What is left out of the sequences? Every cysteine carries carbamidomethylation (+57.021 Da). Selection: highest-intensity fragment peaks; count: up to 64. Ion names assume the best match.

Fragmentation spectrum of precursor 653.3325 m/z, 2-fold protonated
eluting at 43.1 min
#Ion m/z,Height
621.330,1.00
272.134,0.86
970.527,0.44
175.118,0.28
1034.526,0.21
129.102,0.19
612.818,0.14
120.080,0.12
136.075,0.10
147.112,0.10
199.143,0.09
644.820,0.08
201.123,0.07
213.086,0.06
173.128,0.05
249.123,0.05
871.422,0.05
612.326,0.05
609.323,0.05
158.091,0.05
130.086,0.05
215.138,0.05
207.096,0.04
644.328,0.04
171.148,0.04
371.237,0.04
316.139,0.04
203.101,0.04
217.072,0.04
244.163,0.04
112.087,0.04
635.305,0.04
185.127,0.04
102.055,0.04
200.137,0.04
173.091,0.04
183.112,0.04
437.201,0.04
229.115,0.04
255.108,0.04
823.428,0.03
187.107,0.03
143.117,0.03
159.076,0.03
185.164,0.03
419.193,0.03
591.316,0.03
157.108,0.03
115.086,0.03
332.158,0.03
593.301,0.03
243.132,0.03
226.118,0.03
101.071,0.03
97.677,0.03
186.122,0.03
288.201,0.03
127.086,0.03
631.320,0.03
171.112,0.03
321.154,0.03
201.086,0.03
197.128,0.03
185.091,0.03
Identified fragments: y1 175.118, y2 288.201, y9 1034.526, b2 272.134, b8 871.422, y1-H2O 157.108, y1-NH3 158.091, y3-CH4SO 371.237, y9-CH4SO 970.527, b2-NH3 255.108, p-CH4SO(2+) 621.330, p-H2O(2+) 644.328, p-NH3(2+) 644.820, imm. Q 101.071, imm. E 102.055, imm. R-NH3 112.087
Shortlist:
* RN(deam)TGQLAEM(ox)IR (prob. 0.50)
* none of these (prob. 0.50)

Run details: Digest: trypsin. MS/MS on Q Exactive Plus, fragmentation by HCD.